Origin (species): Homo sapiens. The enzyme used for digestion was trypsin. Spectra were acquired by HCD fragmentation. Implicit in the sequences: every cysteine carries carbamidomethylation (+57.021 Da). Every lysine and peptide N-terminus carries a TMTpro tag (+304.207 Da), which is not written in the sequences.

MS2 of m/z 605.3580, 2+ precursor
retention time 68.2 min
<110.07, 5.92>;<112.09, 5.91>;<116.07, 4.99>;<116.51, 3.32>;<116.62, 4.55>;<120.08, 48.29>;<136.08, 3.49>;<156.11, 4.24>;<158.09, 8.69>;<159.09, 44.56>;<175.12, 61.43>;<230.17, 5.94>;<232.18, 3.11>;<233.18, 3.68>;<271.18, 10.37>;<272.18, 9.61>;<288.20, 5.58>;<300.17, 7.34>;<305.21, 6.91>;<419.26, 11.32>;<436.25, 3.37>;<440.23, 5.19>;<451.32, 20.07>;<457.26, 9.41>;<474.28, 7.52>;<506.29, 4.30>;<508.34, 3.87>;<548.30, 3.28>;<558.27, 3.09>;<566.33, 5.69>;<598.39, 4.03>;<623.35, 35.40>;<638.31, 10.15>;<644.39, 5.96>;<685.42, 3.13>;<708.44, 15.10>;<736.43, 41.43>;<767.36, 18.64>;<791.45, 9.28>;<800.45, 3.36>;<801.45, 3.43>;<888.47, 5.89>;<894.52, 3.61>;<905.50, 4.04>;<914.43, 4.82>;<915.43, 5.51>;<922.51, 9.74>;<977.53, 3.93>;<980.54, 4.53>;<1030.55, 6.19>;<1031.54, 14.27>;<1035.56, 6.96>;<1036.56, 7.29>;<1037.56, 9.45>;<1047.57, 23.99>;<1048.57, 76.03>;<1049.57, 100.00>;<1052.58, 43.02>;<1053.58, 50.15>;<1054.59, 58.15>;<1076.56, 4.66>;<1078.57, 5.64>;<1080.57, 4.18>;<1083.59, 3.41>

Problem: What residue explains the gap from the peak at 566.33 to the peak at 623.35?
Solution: Delta = 57.02; match: glycine (G) (residue mass 57.02).

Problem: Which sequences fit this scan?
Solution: NFGIWLR (confident)

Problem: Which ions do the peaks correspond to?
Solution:
m/z 175.12: y1
m/z 288.20: y2
m/z 474.28: y3
m/z 644.39: y5
m/z 791.45: y6
m/z 419.26: b1
m/z 566.33: b2
m/z 623.35: b3
m/z 736.43: b4
m/z 922.51: b5
m/z 158.09: y1-17
m/z 271.18: y2-17
m/z 457.26: y3-17
m/z 708.44: a4
m/z 894.52: a5
m/z 112.09: imm R-17
m/z 120.08: imm F
m/z 159.09: imm W
m/z 305.21: cleaved tag

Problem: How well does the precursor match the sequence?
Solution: Referenced to the computed m/z of 605.3568, the error is +2.0 ppm.